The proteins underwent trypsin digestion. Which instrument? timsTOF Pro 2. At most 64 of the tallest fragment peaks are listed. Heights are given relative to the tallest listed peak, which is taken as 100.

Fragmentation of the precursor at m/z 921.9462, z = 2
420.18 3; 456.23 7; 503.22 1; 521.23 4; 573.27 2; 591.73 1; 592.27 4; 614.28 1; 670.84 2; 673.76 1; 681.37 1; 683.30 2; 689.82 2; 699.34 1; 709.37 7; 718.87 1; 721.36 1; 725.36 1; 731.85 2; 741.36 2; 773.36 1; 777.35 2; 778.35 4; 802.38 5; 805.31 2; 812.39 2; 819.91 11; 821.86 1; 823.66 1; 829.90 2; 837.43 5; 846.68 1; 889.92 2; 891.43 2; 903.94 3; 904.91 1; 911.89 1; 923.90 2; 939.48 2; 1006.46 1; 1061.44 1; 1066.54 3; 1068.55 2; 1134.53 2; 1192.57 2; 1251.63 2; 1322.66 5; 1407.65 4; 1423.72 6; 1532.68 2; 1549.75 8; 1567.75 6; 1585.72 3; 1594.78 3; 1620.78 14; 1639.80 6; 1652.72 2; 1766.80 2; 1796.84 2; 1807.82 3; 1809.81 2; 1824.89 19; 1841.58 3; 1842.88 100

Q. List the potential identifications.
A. GQNRPGVQTQGQATGSAW
Certainty: 99%

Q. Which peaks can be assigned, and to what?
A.
420.18 y4
456.23 b4
503.22 y5-18
521.23 y5
592.27 y6
709.37 b7
731.85 b15-18^2
777.35 y8
819.91 b17^2
837.43 b8
1006.46 y10
1066.54 b10
1134.53 y11
1251.63 b12
1322.66 b13
1423.72 b14
1549.75 b16-18
1567.75 b16
1620.78 b17-18
1639.80 y16-18
1842.88 parent

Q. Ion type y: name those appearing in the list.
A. y4, y5, y6, y8, y10 and y11.